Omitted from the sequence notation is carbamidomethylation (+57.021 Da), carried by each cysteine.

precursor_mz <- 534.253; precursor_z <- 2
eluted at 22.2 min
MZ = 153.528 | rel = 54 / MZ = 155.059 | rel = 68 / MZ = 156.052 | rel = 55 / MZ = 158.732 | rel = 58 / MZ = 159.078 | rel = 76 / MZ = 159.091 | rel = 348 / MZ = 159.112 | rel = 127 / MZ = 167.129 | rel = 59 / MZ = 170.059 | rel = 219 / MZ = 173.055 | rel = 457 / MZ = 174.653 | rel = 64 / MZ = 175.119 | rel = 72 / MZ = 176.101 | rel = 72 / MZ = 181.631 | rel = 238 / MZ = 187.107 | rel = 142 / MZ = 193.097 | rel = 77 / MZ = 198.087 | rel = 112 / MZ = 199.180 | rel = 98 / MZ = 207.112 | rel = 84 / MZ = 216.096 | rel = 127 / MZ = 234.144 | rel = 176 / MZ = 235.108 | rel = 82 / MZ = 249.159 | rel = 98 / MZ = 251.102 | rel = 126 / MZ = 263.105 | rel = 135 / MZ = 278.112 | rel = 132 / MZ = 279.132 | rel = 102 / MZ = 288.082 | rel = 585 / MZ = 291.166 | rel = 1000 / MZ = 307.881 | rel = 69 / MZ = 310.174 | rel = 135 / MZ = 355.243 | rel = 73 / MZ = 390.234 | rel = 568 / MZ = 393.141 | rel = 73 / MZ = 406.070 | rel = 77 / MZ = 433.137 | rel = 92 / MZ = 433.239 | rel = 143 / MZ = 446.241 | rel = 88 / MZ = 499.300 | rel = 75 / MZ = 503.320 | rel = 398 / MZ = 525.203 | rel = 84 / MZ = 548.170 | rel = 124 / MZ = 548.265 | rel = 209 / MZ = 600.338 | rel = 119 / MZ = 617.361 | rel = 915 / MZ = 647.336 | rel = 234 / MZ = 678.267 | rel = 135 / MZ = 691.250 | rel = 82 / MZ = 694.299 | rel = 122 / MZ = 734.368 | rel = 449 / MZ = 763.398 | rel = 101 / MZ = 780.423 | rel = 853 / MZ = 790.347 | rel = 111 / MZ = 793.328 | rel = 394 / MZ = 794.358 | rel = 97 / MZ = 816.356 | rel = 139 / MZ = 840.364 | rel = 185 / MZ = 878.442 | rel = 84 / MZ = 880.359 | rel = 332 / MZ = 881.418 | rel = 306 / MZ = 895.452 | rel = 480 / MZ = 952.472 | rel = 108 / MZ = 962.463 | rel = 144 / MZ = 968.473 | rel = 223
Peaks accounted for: 173.055 [b2], 234.144 [y2], 278.112 [int(YN)], 288.082 [b3], 291.166 [y3], 390.234 [y4], 393.141 [int(DYN)], 433.137 [b4-H2O], 503.320 [y5], 600.338 [y6-NH3], 617.361 [y6], 678.267 [b6], 763.398 [y7-NH3], 780.423 [y7], 816.356 [b8-H2O], 895.452 [y8], 952.472 [y9]
Candidate: DGDYNLVGSK
Match probability: 99%
Calculated mass: 1066.4931 Da | Intensity explained: 49% | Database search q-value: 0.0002 | Measured neutral mass: 1066.491 Da | Stretches of unproven order: S9-K10

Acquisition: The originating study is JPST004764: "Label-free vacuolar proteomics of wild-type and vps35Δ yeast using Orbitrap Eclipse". The sample comes from Saccharomyces cerevisiae. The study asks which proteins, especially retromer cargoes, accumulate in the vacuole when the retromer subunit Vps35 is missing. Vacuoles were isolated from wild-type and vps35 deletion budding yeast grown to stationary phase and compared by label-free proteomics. Recorded for this sample: strain: BY4741; material: isolated vacuoles; genotype: wild type; time: stationary phase. Digest: trypsin. For these measurements the instrument was Orbitrap Eclipse and fragmentation was done by HCD.